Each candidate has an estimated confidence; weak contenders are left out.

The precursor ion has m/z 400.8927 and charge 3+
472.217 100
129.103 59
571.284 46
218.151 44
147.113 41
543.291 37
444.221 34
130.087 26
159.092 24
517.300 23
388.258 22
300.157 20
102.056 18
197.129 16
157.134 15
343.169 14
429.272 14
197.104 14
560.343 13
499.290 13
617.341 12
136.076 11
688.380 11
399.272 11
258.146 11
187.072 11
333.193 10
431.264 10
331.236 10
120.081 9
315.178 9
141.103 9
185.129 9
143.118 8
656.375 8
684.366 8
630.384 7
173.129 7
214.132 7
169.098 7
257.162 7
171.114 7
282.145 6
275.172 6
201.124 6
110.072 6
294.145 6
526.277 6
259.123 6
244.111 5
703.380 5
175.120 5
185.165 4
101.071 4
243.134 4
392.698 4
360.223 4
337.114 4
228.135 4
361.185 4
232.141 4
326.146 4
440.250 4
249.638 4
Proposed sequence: GREEVLEGLAK
Match confidence: very strong
Molecular formula: C51H89N15O18 | Intensity explained: 71% | Bond coverage: 9 of 10 | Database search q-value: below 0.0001 | Observed mass: 1199.656 Da | Order not fixed by the main ion series: G1-R2
Peak annotations: 102.06 = immonium E, 129.10 = y1-H2O, 130.09 = y1-NH3, 143.12 = GL-CO internal, 147.11 = y1, 157.13 = LA-CO internal, 171.11 = GL internal, 185.13 = LA internal, 187.07 = EG internal, 197.10 = b2-NH3, 201.12 = y2-NH3, 214.13 = b2, 218.15 = y2, 243.13 = LE internal, 282.15 = LEG-H2O internal, 300.16 = LEG internal, 315.18 = a3, 326.15 = b3-NH3, 331.24 = y3, 343.17 = b3, 388.26 = y4, 444.22 = a4, 472.22 = b4, 499.29 = y5-H2O, 517.30 = y5, 543.29 = a5, 571.28 = b5, 630.38 = y6, 656.38 = a6, 684.37 = b6

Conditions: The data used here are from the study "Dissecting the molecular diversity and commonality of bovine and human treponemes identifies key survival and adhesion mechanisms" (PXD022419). Recorded for this sample: material: cell pellet. Enzymatic digestion was performed using trypsin. Spectra were acquired on Q Exactive.